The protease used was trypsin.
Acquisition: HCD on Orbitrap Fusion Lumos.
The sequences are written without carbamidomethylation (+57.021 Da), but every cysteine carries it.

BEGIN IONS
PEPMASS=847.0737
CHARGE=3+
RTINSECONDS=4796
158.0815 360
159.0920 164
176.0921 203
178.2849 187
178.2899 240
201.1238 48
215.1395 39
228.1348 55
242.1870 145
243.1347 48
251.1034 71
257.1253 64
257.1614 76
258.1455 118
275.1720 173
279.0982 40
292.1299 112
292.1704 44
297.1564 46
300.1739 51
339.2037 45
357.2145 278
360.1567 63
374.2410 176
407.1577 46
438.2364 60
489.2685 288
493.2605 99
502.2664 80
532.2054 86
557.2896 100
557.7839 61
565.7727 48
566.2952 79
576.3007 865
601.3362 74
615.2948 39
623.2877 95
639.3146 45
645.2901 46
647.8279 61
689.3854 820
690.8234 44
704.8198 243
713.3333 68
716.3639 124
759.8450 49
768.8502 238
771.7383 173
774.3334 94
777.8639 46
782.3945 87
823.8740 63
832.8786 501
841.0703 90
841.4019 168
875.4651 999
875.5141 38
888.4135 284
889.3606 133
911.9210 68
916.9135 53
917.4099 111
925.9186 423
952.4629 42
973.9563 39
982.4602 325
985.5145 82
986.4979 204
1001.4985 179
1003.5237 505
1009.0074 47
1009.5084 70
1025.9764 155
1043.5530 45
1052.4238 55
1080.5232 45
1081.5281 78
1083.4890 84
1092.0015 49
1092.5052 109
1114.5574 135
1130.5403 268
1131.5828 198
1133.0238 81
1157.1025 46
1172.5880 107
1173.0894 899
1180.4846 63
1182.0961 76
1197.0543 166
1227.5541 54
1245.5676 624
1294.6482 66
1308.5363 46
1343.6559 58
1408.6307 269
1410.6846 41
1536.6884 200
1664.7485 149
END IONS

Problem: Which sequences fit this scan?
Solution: KVEPFDGDLEDYQQWLSDVQK
Match probability: 0.99
Other candidates: nothing close

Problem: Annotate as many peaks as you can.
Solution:
159.0920: imm(W)
201.1238: internal LS
215.1395: internal LE-CO
228.1348: internal VQ
243.1347: internal LE
251.1034: internal DY-CO
257.1253: internal QQ
257.1614: y2-H2O
258.1455: y2-NH3
275.1720: y2
279.0982: internal DY
292.1299: internal YQ
300.1739: internal WL
339.2037: b3-H2O
357.2145: b3
360.1567: internal PFD
374.2410: y3
407.1577: internal DYQ
438.2364: y7^2+
489.2685: y4
493.2605: y8-H2O^2+
502.2664: y8^2+
532.2054: internal PFDGD
557.2896: y9-H2O^2+
557.7839: y9-NH3^2+
565.7727: b10^2+
566.2952: y9^2+
576.3007: y5
601.3362: b5
623.2877: b11^2+
639.3146: y10-NH3^2+
645.2901: internal PFDGDL
647.8279: y10^2+
689.3854: y6
704.8198: b12^2+
716.3639: b6
759.8450: b13-H2O^2+
768.8502: b13^2+
823.8740: b14-H2O^2+
832.8786: b14^2+
841.0703: prec-H2O^3+
841.4019: prec-NH3^3+
875.4651: y7
888.4135: b8
916.9135: b15-H2O^2+
917.4099: b15-NH3^2+
925.9186: b15^2+
973.9563: b16-NH3^2+
982.4602: b16^2+
985.5145: y8-H2O
986.4979: y8-NH3
1001.4985: b9
1003.5237: y8
1025.9764: b17^2+
1083.4890: b18^2+
1092.0015: y18^2+
1092.5052: y18^2+ iso1
1114.5574: y9-NH3
1130.5403: b10
1131.5828: y9
1133.0238: b19^2+
1197.0543: b20^2+
1227.5541: b11-H2O
1245.5676: b11
1294.6482: y10
1408.6307: b12
1536.6884: b13
1664.7485: b14

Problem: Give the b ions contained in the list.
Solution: b3, b5, b6, b8, b9, b10, b11, b12, b13, b14, b15, b16, b17, b18, b19 and b20.

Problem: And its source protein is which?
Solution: Probable ATP-binding protein YheS (yheS, P63390), residues 504 to 524.

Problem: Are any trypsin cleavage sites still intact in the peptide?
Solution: 1, located after K1.

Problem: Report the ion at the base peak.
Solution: m/z 875.4651 is assigned as y7, that is, the last 7 residues (WLSDVQK), charge 1+.